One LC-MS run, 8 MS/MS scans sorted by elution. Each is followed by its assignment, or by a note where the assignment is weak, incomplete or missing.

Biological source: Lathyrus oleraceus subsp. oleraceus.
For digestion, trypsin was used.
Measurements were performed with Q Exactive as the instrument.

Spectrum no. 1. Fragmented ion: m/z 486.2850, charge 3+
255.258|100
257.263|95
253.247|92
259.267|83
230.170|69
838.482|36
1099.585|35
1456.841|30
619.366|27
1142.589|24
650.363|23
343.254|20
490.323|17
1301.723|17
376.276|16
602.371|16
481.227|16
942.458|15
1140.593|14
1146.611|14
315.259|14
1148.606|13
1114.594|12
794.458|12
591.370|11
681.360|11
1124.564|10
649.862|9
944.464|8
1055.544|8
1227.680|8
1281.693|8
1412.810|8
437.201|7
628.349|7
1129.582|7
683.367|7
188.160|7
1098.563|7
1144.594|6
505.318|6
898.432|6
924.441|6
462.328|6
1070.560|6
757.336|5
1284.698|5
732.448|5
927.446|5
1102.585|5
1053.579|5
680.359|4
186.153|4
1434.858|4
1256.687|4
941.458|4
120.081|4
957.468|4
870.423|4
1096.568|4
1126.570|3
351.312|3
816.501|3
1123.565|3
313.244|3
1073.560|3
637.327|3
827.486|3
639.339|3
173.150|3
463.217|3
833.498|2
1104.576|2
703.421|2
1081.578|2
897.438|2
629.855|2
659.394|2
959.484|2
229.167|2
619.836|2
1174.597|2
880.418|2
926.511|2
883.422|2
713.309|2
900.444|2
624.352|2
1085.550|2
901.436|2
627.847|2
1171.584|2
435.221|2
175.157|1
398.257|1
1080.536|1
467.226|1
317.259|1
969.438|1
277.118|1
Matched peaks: y1 (376.276) | y3 (624.352) | y5 (838.482) | y7 (1114.594) | b1 (343.254) | b2 (490.323) | b3 (619.366) | b4 (732.448) | b5 (833.498) | b7 (1081.578) | a1 (315.259) | a2 (462.328) | a3 (591.370) | a7 (1053.579) | p (1456.841) | immonium F (120.081) | intact tag (230.170)
Candidates: {"(+229.16)-LFEITPEK(+229.16) with a sodium ion in place of a proton (+21.982 Da); the site is not settled": 0.90}
Precursor neutral mass: 1455.833 Da

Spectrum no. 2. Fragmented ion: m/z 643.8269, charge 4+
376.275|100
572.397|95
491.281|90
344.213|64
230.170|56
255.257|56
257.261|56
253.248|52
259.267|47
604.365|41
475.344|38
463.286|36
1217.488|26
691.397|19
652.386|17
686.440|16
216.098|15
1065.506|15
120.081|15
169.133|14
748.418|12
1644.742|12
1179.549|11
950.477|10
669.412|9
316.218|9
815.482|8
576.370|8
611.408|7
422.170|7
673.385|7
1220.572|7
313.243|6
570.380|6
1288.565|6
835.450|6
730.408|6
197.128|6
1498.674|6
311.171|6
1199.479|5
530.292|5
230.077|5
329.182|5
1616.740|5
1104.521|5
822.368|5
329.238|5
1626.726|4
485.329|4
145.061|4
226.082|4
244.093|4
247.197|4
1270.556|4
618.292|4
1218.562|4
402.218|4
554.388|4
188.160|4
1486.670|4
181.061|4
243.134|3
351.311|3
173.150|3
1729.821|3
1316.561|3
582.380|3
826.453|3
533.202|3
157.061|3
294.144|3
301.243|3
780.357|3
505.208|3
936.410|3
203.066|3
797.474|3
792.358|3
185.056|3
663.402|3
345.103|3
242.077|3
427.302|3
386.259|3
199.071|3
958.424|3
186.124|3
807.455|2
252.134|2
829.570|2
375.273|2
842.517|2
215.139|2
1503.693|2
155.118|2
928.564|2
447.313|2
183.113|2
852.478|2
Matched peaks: y1 (376.275) | y2 (475.344) | y3 (572.397) | y4 (686.440) | y5 (815.482) | y6 (928.564) | b1 (344.213) | b2 (491.281) | b3 (604.365) | b4 (691.397) | b5 (748.418) | b6 (835.450) | b7 (950.477) | b9 (1217.488) | b10 (1316.561) | b13 (1644.742) | y3-H2O (554.388) | y4-NH3 (669.412) | y5-H2O (797.474) | b4-H2O (673.385) | b5-H2O (730.408) | b9-H2O (1199.479) | b12-H2O (1498.674) | b13-H2O (1626.726) | a1 (316.218) | a2 (463.286) | a3 (576.370) | a4 (663.402) | a6 (807.455) | a10 (1288.565) | a13 (1616.740) | internal SG (145.061) | internal PV-CO (169.133) | internal SD-H2O (185.056) | internal PV (197.128) | internal SD (203.066) | internal IE-CO (215.139) | internal SQ (216.098) | internal EN-H2O (226.082) | internal IE (243.134) | internal EN (244.093) | internal NPV (311.171) | internal ISQ (329.182) | immonium F (120.081) | intact tag (230.170)
Candidates: {"(+229.16)-NFLSGSDDNVISQIENPVK(+229.16) with a calcium ion in place of two protons (+37.947 Da) (unlocalised)": 0.90}
Precursor neutral mass: 2571.278 Da

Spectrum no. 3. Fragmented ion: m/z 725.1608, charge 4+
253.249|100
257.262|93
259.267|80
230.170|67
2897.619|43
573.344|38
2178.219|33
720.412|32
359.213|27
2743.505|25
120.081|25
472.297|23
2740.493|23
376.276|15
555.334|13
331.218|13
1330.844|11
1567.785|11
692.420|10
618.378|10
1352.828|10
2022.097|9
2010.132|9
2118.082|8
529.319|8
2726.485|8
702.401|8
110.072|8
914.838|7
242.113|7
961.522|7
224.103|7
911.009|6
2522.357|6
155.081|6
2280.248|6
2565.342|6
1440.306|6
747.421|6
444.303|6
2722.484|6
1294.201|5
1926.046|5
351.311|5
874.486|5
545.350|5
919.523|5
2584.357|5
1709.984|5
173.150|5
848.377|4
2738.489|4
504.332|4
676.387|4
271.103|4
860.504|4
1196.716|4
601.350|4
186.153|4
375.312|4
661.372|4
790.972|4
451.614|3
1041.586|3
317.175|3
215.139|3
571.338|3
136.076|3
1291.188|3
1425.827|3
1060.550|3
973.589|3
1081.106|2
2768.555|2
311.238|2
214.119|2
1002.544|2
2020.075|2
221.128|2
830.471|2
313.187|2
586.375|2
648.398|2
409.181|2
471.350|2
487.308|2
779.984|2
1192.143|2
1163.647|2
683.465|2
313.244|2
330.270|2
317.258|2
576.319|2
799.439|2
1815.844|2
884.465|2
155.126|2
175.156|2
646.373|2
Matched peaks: y1 (376.276) | y2 (504.332) | y3 (618.378) | y4 (747.421) | y5 (860.504) | y6 (973.589) | y7 (1330.844) | y9++ (790.972) | y10 (1709.984) | y11++ (919.523) | y12+++ (646.373) | y15 (2178.219) | b1 (359.213) | b2 (472.297) | b3 (573.344) | b4 (720.412) | b6 (874.486) | b7 (961.522) | b12 (1567.785) | b16 (2280.248) | b18 (2522.357) | y2-NH3 (487.308) | y3-NH3 (601.350) | y11-NH3++ (911.009) | y15-NH3++ (1081.106) | b3-H2O (555.334) | b4-H2O (702.401) | a1 (331.218) | a2 (444.303) | a3 (545.350) | a4 (692.420) | p (2897.619) | internal PGS-H2O (224.103) | internal PGS (242.113) | immonium F (120.081) | intact tag (230.170)
Candidates: {"(+229.16)-ELTFPGSVQEIDK(+229.16)LLENQK(+229.16) with a sodium ion in place of a proton (+21.982 Da); the site is not settled": 0.90}
Precursor neutral mass: 2896.614 Da

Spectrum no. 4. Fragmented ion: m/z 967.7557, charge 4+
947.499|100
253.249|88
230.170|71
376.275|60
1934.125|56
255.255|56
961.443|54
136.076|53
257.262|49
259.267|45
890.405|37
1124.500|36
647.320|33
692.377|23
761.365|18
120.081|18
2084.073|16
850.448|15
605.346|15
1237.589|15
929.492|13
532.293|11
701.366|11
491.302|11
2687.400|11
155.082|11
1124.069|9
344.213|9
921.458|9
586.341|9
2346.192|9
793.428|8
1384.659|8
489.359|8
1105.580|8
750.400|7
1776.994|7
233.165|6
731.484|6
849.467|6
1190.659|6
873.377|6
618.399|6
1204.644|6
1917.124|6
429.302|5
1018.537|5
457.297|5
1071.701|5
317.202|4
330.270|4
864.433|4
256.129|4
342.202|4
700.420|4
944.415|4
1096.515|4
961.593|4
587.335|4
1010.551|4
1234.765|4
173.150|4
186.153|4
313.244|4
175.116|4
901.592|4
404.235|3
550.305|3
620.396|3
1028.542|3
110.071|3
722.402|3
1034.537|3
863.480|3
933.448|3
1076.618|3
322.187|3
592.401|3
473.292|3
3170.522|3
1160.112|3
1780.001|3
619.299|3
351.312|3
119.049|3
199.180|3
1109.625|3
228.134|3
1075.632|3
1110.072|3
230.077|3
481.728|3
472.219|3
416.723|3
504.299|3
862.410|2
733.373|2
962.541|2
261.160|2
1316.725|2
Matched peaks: y1 (376.275) | y2 (491.302) | y3 (605.346) | y4 (692.377) | y5 (793.428) | y6 (850.448) | y7 (947.499) | y8 (1018.537) | b1 (317.202) | b2 (404.235) | b3 (532.293) | b4 (647.320) | b5 (761.365) | b6 (890.405) | b7 (961.443) | b8 (1124.500) | b9 (1237.589) | b10 (1384.659) | b14 (2084.073) | b15++ (1124.069) | b16 (2346.192) | b19 (2687.400) | y2-H2O (473.292) | y3-H2O (587.335) | y6-H2O++ (416.723) | y7-H2O (929.492) | b6-NH3 (873.377) | b7-NH3 (944.415) | a3 (504.299) | a5 (733.373) | a6 (862.410) | a7 (933.448) | a8 (1096.515) | internal PG (155.082) | internal IN (228.134) | internal N(+0.98)N (230.077) | internal LF-CO (233.165) | internal PGT (256.129) | internal LF (261.160) | internal LLD (342.202) | internal K(+229.16)YV (620.396) | internal INDK(+229.16) (700.420) | internal NDK(+229.16)Y (750.400) | immonium F (120.081) | immonium Y (136.076) | intact tag (230.170)
Candidates: {"(+229.16)-SSQN(+0.98)NEAYLFINDK(+229.16)YVLLDYAPGTSNDK(+229.16)": 0.98}
Calculated mass: 3866.9823 Da; Precursor neutral mass: 3866.994 Da

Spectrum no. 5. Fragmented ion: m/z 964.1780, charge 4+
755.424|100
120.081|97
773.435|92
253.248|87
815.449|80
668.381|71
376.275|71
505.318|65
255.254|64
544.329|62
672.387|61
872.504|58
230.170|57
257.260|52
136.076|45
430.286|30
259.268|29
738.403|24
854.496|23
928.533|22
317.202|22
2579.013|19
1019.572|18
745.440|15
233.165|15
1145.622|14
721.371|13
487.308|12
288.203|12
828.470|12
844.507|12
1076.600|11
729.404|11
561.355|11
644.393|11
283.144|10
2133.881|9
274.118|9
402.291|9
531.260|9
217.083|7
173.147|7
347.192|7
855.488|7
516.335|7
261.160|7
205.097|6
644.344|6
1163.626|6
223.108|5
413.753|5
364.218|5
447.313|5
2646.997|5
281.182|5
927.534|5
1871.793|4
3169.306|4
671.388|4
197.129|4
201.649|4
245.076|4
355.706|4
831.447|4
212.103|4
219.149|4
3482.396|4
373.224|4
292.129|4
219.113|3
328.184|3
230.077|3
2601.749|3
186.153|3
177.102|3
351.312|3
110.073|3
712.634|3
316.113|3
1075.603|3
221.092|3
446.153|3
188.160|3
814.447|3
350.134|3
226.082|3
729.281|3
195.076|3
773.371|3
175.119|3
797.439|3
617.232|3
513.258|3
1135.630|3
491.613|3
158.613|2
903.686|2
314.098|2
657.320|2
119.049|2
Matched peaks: y1 (376.275) | y2 (505.318) | y3 (668.381) | y4 (815.449) | y5 (928.533) | y6 (1075.603) | b1 (317.202) | b2 (430.286) | b3 (544.329) | b4 (672.387) | b5 (773.435) | b6 (872.504) | b7 (1019.572) | b8 (1076.600) | b9 (1163.626) | b15 (1871.793) | b17 (2133.881) | b21 (2579.013) | y2-H2O (487.308) | y4-H2O (797.439) | b5-H2O (755.424) | b6-H2O (854.496) | b9-H2O (1145.622) | b26-NH3 (3169.306) | a2 (402.291) | a3 (516.335) | a4 (644.393) | a5 (745.440) | a6 (844.507) | a9 (1135.630) | internal FG-CO (177.102) | internal FG (205.097) | internal DT (217.083) | internal AF (219.113) | internal YG (221.092) | internal DN (230.077) | internal FI-CO (233.165) | internal DE (245.076) | internal FI (261.160) | internal FGS-H2O (274.118) | internal FGS (292.129) | internal DEA (316.113) | internal SFD (350.134) | internal DTDN (446.153) | immonium F (120.081) | immonium Y (136.076) | intact tag (230.170)
Candidates: {"(+229.16)-SLNQTVFGSYGVDC(+45.99)SFDTDNDEAFIFYEK(+229.16) and a calcium ion in place of two protons (+37.947 Da), position not fixed by the fragments": 0.40}
Precursor neutral mass: 3852.683 Da

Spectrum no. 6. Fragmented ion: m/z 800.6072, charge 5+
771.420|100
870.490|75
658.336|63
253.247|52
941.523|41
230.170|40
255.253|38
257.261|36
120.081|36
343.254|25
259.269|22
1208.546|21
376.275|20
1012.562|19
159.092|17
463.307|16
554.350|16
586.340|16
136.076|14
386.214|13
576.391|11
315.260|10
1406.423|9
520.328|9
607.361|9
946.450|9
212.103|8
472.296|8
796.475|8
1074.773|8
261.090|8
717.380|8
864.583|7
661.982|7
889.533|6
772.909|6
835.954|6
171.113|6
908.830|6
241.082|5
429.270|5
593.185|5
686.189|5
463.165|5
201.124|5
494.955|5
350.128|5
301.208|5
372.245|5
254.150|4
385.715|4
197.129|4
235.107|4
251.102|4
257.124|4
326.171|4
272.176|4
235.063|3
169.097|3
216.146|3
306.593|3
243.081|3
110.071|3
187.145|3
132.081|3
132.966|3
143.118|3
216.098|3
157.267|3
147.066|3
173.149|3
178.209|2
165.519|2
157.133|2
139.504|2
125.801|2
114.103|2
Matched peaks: y1 (376.275) | y2 (463.307) | y3 (576.391) | y7 (889.533) | b1 (343.254) | b2 (472.296) | b3 (586.340) | b4 (717.380) | b6 (946.450) | b8 (1208.546) | a1 (315.260) | internal GAQ (257.124) | immonium F (120.081) | immonium Y (136.076) | immonium W (159.092) | intact tag (230.170)
Candidates: {"(+229.16)-LENMNDFDLGLNALDYEVWLGDDNIGGAQLSK(+229.16) isolated at M+1": 0.80, "(+229.16)-LENMNDFDLGLN(+0.98)ALDYEVWLGDDNIGGAQLSK(+229.16)": 0.05}
The extra dalton could be deamidation or an isotope peak.
Precursor neutral mass: 3998.000 Da (M+1 peak)

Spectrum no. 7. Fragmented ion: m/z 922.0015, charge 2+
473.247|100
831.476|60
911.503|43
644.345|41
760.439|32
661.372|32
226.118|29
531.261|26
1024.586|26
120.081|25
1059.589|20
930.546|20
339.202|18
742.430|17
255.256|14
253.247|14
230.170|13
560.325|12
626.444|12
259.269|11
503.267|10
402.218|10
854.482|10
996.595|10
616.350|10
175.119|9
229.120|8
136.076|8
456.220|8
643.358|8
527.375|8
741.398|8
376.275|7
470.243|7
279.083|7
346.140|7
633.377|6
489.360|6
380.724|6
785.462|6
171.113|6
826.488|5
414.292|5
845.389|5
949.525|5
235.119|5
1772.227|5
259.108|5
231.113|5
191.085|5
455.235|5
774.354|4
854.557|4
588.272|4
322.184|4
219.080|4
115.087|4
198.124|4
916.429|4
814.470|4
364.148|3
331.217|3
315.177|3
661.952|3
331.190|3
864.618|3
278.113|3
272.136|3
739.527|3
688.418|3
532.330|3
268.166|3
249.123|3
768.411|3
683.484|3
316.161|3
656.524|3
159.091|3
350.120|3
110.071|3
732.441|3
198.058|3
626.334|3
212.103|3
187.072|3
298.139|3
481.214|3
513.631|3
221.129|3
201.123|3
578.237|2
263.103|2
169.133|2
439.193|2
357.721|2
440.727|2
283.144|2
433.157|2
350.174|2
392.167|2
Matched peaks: y3 (350.174) | y4 (481.214) | b2 (402.218) | b3 (531.261) | b4 (644.345) | b5 (741.398) | b6 (854.482) | b7 (911.503) | b8 (1024.586) | b4-H2O (626.334) | a3 (503.267) | a4 (616.350) | a6 (826.488) | a8 (996.595) | intact tag (230.170)
Candidates: {"(+229.16)-GDELPLGIPQLMM(+15.99)AL": 0.85, "(+229.16)-GDELPLGIPQLM(+15.99)MAL": 0.10}
The fragments leave the site open.
Calculated mass: 1841.9834 Da; Precursor neutral mass: 1841.988 Da; Specificity: one end was not made by the enzyme

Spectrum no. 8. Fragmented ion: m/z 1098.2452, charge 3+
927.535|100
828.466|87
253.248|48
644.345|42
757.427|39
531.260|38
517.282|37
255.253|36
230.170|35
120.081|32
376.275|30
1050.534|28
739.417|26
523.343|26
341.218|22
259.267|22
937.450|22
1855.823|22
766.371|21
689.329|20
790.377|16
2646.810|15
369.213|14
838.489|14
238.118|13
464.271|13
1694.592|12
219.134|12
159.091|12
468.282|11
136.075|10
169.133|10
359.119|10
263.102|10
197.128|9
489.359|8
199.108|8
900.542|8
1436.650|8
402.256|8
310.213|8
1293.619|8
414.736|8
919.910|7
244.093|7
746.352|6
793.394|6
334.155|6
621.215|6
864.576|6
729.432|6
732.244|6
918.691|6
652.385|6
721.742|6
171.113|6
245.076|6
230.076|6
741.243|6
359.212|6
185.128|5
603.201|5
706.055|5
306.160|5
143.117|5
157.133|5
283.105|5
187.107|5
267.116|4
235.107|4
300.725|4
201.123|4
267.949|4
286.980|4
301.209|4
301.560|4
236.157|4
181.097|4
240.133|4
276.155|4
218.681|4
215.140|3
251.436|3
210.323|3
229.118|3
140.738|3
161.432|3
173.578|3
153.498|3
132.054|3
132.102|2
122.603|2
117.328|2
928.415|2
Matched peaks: y1 (132.102) | y2 (219.134) | b1 (359.212) | b3 (531.260) | b4 (644.345) | b5 (757.427) | b6 (828.466) | b7 (927.535) | y2-H2O (201.123) | b5-H2O (739.417) | a5 (729.432) | internal PVI (310.213) | internal DQD (359.119) | internal AVPT (369.213) | internal PTGIV (468.282) | immonium F (120.081) | immonium Y (136.075) | immonium W (159.091) | intact tag (230.170)
Candidates: {"(+229.16)-EGDIIAVPTGIVFWMYNDQDTPVIAVSL": 0.90}
Calculated mass: 3291.6940 Da; Precursor neutral mass: 3291.714 Da; Specificity: one end was not made by the enzyme